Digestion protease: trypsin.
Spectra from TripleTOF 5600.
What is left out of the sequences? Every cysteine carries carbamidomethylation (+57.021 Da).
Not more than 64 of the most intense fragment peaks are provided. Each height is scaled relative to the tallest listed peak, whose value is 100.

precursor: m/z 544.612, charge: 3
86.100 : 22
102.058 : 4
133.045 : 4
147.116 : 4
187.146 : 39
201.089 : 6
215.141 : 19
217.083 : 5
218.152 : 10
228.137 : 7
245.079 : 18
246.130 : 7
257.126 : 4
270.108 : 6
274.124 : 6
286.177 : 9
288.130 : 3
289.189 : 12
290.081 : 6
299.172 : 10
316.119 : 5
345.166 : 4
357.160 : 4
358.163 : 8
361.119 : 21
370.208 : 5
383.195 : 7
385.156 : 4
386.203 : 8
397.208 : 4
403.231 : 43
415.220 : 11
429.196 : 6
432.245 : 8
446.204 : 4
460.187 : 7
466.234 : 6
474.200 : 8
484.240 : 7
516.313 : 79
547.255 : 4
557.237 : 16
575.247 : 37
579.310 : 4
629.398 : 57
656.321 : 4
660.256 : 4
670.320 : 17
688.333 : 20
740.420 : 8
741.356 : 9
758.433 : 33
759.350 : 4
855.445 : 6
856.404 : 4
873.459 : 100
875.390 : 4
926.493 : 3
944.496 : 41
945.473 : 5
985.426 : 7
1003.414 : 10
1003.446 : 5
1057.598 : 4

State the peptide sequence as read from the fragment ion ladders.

Neutral mass 1630.814 Da (precursor m/z 544.612, 3+).

The y series is read from the C-terminus and starts from water plus a proton (19.018):
y1 147.116: +128.098 = K
y2 218.152: +71.036 = A
y3 289.189: +71.037 = A
y4 403.231: +114.042 = N
y5 516.313: +113.082 = L/I
y6 629.398: +113.085 = L/I
y7 758.433: +129.035 = E
y8 873.459: +115.026 = D
y9 944.496: +71.037 = A
y10 1057.598: +113.102 = L/I
Spacing between the final y ion and MH+: 574.22 = an open gap

From a start of one proton (1.007), the b ions read from the N-terminal end:
b2 215.141: +214.134 = perhaps L/I + T (order unknown)
b3 286.177: +71.036 = A
b4 415.220: +129.043 = E
b5 575.247: +160.027 = C(+57.02)
b6 688.333: +113.086 = L/I
b(n) 1003.446: +315.113 = perhaps E + W (order unknown)

The steps fix <214.134>AECLADELLNAAK, where a mass stands for residues that they leave open. Mass does not tell L from I, so L stands for either.

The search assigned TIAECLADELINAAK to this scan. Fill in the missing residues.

- TI: calculated 214.132, observed 214.134
The whole peptide comes to 1630.824 Da, against 1630.814 measured.

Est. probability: 99%
Ion assignments: 147.116 y1, 187.146 a2, 201.089 internal-AE, 215.141 b2, 217.083 internal-DE-28, 218.152 y2, 245.079 internal-DE, 246.130 internal-CL-28, 257.126 internal-NAA, 274.124 internal-CL, 286.177 b3, 289.189 y3, 290.081 internal-EC, 299.172 internal-INA, 358.163 internal-DEL, 361.119 internal-AEC, 370.208 internal-INAA, 386.203 y4-17, 397.208 b4-18, 403.231 y4, 415.220 b4, 429.196 internal-LADE, 460.187 internal-CLAD, 474.200 internal-IAEC, 516.313 y5, 547.255 a5, 557.237 b5-18, 575.247 b5, 629.398 y6, 670.320 b6-18, 688.333 b6, 740.420 y7-18, 741.356 b7-18, 758.433 y7, 855.445 y8-18, 856.404 b8-18, 873.459 y8, 926.493 y9-18, 944.496 y9, 985.426 b9-18, 1003.446 b9, 1057.598 y10